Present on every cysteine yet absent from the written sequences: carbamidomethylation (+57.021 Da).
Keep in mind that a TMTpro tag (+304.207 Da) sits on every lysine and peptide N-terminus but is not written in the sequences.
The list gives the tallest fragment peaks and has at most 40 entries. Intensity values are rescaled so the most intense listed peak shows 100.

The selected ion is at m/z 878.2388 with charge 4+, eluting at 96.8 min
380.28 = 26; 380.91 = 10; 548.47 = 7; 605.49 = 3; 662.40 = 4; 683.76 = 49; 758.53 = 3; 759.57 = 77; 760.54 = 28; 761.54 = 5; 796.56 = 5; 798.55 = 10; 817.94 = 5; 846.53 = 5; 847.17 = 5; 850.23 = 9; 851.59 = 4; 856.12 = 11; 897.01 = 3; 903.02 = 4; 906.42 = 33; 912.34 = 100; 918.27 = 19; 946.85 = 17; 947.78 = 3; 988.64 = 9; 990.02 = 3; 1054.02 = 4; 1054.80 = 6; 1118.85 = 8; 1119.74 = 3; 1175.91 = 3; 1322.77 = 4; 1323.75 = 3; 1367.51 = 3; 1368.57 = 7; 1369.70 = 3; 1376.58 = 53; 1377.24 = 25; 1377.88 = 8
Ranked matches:
- SVSNLQKPTQSISQENTNSVPGGPK, probable
Chemical formula: C132[13C]21H256N36[15N]6O50
Precursor mass error: -1.3 ppm
Share of listed intensity explained: 49%
Protein match: Protein PRRC2B (PRRC2B, Q5JSZ5)
Protein positions: 118-142
Organism: Homo sapiens
Neutral mass: 3508.926 Da
Labelled peaks: 548.47 [y2] | 605.49 [y3] | 662.40 [y4] | 759.57 [y5] | 380.28 [y5^2+] | 683.76 [b7^2+] | 846.53 [b10^2+] | 946.85 [b12^2+] | 990.02 [b13^2+] | 1054.02 [b14^2+] | 1118.85 [b15^2+] | 1175.91 [b16^2+] | 1376.58 [b20^2+] | 760.54 [y5 isotope]

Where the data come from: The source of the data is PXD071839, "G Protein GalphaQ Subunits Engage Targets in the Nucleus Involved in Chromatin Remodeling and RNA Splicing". The sample under study is from Homo sapiens. Sample details: strain: HEK293A; material: cells; extract: streptavidin pulldown of biotinylated proteins; multiplexed conditions: Galphaq(Q209L)-TurboID, Galphaq(wild type)-TurboID, TurboID-CaaX control. Protein cleavage by trypsin. Instrument: Orbitrap Fusion; fragmentation: CID. MS2 resolution: low (0.5 m/z tolerance).